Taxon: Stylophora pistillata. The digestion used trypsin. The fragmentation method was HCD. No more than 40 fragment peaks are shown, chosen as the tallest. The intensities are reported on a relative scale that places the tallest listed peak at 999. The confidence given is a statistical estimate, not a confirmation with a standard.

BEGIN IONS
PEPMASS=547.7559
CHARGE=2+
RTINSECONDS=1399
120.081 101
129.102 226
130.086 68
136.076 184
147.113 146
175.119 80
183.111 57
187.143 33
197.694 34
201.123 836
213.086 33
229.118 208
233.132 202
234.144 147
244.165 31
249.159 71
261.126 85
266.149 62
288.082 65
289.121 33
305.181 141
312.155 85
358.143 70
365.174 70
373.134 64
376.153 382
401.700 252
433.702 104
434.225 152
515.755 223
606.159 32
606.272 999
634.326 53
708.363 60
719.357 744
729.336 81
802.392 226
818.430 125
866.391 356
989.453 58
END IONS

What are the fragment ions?
y1 at 147.113, y2 at 234.144, y3 at 305.181, y4 at 434.225, y6 at 606.272, y7 at 719.357, y8 at 866.391, y8++ at 433.702, b2 at 229.118, b3 at 376.153, y1-H2O at 129.102, y1-NH3 at 130.086, y8-CH4SO at 802.392, y8-CH4SO++ at 401.700, b3-CH4SO at 312.155, b3-H2O at 358.143, a2 at 201.123, parent-CH4SO++ at 515.755, LM(+15.99)-CO internal at 233.132, LM(+15.99) internal at 261.126, GDEA internal at 373.134

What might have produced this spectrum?
DLM(+15.99)IGDEASK
Confidence in the match: 0.99

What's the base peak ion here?
You are looking at y6 at m/z 606.272, which corresponds to the last 6 residues (GDEASK), charge 1+.

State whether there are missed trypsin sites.
There are none.

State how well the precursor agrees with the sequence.
Against the calculated m/z of 547.7553, the error is +1.0 ppm.